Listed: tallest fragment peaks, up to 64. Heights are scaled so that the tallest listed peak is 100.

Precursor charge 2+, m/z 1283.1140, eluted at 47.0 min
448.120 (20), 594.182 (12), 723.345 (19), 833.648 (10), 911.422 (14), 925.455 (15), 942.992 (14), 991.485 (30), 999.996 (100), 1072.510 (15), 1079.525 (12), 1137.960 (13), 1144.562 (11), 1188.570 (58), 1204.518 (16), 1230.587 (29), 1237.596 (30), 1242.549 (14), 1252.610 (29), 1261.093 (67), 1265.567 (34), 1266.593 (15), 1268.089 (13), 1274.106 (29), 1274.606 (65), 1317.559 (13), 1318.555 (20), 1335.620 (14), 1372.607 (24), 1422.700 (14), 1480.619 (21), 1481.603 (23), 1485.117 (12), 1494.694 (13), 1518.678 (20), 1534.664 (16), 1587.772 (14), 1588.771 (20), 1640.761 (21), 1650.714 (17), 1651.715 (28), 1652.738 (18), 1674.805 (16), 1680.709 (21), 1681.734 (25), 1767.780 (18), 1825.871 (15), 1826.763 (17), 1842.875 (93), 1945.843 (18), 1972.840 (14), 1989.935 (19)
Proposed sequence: [+26.0157]-YFTERPASTQQSAFSYVC[+57.0215]QLR (prob. 85%)
Modifications: an acetaldehyde adduct on the N-terminus and carbamidomethylation on C18 | Error: +0.6 ppm | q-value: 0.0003 | Neutral mass: 2564.213 Da
Fragment matches: {"y17^2+": 999.996, "y16": 1842.875, "precursor-17^2+": 1274.606, "y20^2+": 1188.570, "y17-17^2+": 991.485, "y10": 1230.587, "precursor-18^2+": 1274.106, "b14": 1640.761, "y13 M+1": 1588.771, "b5": 723.345, "b17": 1989.935, "y14": 1674.805, "y7": 925.455, "y8": 1072.510, "y16-17": 1825.871, "y13": 1587.772, "b11": 1335.620, "b9": 1079.525}

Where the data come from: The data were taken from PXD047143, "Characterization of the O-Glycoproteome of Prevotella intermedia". Derived from Prevotella intermedia ATCC 25611 = DSM 20706. Conditions of this sample: strain: ATCC 25611. enzyme=trypsin. Data were collected on Orbitrap Fusion Lumos.